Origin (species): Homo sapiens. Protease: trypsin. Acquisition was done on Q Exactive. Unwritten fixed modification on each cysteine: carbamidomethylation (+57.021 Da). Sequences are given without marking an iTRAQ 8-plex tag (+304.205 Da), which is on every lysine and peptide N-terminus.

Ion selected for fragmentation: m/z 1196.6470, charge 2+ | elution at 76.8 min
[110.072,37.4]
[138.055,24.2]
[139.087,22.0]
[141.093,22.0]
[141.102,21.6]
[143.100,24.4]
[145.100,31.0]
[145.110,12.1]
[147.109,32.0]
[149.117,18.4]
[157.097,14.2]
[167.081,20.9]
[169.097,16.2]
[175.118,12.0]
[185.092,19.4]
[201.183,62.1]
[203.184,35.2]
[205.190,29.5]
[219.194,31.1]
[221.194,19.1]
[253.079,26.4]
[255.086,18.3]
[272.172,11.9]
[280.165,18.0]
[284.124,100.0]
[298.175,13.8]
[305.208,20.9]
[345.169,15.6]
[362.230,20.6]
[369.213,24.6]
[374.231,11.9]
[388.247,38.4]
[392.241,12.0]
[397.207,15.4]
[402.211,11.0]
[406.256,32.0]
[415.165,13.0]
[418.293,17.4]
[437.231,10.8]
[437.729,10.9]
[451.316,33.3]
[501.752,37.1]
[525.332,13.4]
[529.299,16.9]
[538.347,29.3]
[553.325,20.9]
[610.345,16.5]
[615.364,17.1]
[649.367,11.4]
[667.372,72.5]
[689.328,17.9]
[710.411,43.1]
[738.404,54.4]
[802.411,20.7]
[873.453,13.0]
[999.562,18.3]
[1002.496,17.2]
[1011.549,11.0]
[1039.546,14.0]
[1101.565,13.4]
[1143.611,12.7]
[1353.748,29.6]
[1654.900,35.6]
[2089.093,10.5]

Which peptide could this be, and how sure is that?
1) TFGGAPGFPLGSPLSSPVFPR: almost certain

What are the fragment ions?
667.372	b4
738.404	b5
710.411	a5
1654.900	y16
406.256	b1
1353.748	y13
553.325	b2
999.562	y9
280.165	int. SPL-H2O
615.364	y5
610.345	b3
1039.546	b8
298.175	int. SPL
525.332	a2
1143.611	y11
175.118	y1
272.172	y2
649.367	b4-H2O
402.211	y3-NH3
1011.549	a8